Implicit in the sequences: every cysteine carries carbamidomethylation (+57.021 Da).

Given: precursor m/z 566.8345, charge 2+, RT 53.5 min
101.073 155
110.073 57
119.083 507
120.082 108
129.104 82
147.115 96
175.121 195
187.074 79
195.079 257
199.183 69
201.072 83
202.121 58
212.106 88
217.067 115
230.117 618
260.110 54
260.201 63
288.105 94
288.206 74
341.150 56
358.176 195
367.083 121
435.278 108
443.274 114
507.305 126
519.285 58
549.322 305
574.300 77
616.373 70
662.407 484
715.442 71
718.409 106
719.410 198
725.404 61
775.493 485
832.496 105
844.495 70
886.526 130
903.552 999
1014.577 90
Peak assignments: y1 +R at 175.121, y2 +I at 288.206, y3 +F at 435.278, y4 +N at 549.322, y5 +L at 662.407, y6 +L at 775.493, y7 +Q at 903.552, b2 +TQ at 230.117, b3 +Q at 358.176, y7-NH3 at 886.526, y8-NH3 at 1014.577, b2-H2O at 212.106, b3-NH3 at 341.150, a2 at 202.121, Imm-Q at 101.073, Imm-F at 120.082
Peptide: TQQLLNFIR
Certainty: confident, 99%
Matched intensity: 60%
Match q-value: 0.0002
Species: Carnobacterium maltaromaticum
Precursor neutral mass: 1131.654 Da

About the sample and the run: Enzyme: trypsin. Instrument used: Q Exactive HF-X. Fragmentation used: HCD.